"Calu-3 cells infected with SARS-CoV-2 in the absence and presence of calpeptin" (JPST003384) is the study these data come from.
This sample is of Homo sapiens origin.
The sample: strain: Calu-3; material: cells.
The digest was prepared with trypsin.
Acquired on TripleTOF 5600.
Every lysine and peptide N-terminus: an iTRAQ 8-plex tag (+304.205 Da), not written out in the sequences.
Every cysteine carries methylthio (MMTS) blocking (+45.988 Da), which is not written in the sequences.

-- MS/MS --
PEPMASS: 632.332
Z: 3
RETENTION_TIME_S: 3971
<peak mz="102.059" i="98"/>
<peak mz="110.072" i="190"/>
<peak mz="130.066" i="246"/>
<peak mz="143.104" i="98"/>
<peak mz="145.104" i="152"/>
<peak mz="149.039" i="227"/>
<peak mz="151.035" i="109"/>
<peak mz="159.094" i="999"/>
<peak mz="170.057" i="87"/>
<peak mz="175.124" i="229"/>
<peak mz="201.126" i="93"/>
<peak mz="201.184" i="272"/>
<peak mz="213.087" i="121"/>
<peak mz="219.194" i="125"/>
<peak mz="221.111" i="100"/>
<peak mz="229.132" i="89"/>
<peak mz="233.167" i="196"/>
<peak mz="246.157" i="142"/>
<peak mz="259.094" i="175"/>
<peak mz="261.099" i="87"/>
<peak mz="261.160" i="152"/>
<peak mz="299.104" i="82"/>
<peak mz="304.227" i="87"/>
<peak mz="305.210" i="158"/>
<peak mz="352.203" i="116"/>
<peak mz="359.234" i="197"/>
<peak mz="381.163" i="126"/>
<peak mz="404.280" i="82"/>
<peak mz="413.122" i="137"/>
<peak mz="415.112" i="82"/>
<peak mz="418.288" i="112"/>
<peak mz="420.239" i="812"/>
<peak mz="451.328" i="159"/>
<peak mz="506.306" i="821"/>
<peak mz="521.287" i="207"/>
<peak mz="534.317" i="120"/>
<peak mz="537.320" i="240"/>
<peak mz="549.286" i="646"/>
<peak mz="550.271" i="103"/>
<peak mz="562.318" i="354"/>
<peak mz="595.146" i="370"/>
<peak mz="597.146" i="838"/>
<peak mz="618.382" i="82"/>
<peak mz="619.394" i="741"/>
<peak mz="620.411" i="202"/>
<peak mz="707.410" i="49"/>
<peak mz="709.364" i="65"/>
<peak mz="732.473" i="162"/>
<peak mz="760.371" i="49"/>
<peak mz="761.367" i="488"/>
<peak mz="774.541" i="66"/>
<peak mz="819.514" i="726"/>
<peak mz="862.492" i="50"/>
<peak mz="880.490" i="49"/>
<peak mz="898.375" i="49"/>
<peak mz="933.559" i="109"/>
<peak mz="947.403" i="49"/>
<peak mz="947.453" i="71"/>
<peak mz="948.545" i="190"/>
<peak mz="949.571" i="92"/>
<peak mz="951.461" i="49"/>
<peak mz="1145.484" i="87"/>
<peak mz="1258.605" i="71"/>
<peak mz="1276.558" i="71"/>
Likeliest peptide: DEPDWESLIFLAR, probability 99%
Matched intensity: 52% | Protein match: GMP synthase [glutamine-hydrolyzing] (GMPS, P49915) | Precursor neutral mass: 1893.974 Da | Order taken from the database: P3-D4, A12-R13
Fragment matches: [(159.09, "imm W"), (506.31, "y4"), (420.24, "b1"), (619.39, "y5"), (819.51, "y7"), (549.29, "b2"), (761.37, "b4"), (521.29, "a2"), (359.23, "y3"), (233.17, "internal IF-CO"), (948.55, "y8"), (732.47, "y6"), (261.16, "internal IF"), (246.16, "y2"), (213.09, "internal PD"), (201.13, "internal SL"), (229.13, "y2-NH3"), (1145.48, "b7-H2O"), (947.45, "b5"), (1258.61, "b8-H2O")]